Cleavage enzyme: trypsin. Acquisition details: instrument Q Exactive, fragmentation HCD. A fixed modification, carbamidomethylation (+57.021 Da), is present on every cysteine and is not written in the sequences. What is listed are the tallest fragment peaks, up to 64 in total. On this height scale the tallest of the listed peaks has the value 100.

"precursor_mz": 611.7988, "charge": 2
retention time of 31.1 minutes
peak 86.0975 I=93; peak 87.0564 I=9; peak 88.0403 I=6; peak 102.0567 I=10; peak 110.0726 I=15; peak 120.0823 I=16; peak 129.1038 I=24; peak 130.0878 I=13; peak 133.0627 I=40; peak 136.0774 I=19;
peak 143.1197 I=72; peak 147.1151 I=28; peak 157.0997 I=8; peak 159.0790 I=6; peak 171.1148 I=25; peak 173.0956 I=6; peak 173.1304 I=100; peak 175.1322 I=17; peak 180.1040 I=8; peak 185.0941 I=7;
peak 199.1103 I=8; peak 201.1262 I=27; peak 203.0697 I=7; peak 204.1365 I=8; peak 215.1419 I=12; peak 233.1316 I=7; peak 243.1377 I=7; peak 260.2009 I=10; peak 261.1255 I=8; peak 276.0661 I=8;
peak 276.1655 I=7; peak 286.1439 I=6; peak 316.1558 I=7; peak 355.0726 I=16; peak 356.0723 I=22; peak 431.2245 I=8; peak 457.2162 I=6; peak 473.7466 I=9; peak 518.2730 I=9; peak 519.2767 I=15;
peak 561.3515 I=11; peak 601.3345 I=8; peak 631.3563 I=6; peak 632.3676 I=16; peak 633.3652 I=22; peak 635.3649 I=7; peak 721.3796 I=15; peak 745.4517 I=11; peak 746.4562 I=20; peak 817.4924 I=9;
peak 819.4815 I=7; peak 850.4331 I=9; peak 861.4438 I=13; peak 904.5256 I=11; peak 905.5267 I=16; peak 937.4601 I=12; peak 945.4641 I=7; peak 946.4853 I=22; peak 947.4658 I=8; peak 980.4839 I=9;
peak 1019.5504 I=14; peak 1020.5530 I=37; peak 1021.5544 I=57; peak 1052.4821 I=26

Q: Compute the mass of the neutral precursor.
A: With 1.00728 as the proton mass, (m/z − 1.00728) × 2 = 1221.583 Da.

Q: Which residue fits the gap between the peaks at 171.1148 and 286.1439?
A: Observed difference: 115.0291. Matching residue: aspartate (D). Residue mass: 115.0269.

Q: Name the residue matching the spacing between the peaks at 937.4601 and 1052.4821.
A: It works out to 115.0220, which fits aspartate (D) (residue mass 115.0269).

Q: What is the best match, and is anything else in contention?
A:
1. GIDSECGPFIK (99%)

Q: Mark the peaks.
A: y1 +K = 147.1151; y2 +I = 260.2009; y5 +GPF = 561.3515; y6 +C = 721.3796; y7 +E = 850.4331; y8 +S = 937.4601; y9 +D = 1052.4821; b2 +GI = 171.1148; b3 +D = 286.1439; y1-18 = 129.1038; y1-17 = 130.0878; a2 = 143.1197; IDS internal = 316.1558; imm(L/I) = 86.0975; imm(D) = 88.0403; imm(E) = 102.0567; imm(F) = 120.0823

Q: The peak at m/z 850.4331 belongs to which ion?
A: For m/z 850.4331, the assignment is y7: the last 7 residues (ECGPFIK), charge 1+.